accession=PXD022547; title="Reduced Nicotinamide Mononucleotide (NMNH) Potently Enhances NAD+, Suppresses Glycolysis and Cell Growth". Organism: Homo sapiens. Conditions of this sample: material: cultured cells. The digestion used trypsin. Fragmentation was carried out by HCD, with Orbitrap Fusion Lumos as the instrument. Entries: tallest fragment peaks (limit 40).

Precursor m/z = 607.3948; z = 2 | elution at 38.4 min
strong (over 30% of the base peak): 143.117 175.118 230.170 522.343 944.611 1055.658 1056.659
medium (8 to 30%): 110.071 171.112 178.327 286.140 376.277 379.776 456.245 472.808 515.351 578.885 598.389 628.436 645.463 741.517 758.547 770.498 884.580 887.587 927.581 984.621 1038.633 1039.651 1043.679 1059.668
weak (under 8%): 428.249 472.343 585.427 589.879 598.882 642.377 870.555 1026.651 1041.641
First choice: GLVGEIIK[+229.1629]R (confident, 99%)
Modifications: a TMT 6/10/11-plex tag on K8
Formula: C52[13C]4H101N14[15N]O14
Monoisotopic mass: 1212.7757 Da
Precursor mass error: -0.5 ppm
Matched intensity: 59%
Cleavages seen: 7 of 8
Order not fixed by the main ion series: I7-K8
Assignments: 944.611 is y6+; 522.343 is y7++; 230.170 is intact tag; 143.117 is a2+; 175.118 is y1+; 379.776 is y4++; 927.581 is y6-NH3+; 1043.679 is y7+; 628.436 is y3-NH3+; 515.351 is y2-NH3+; 472.808 is y6++; 171.112 is b2+; 578.885 is y8++; 741.517 is y4-NH3+; 758.547 is y4+; 645.463 is y3+; 887.587 is y5+; 456.245 is b5+; 286.140 is int. VGE; 598.389 is precursor-H2O++; 1026.651 is y7-NH3+; 598.882 is precursor-NH3++; 870.555 is y5-NH3+; 428.249 is a5+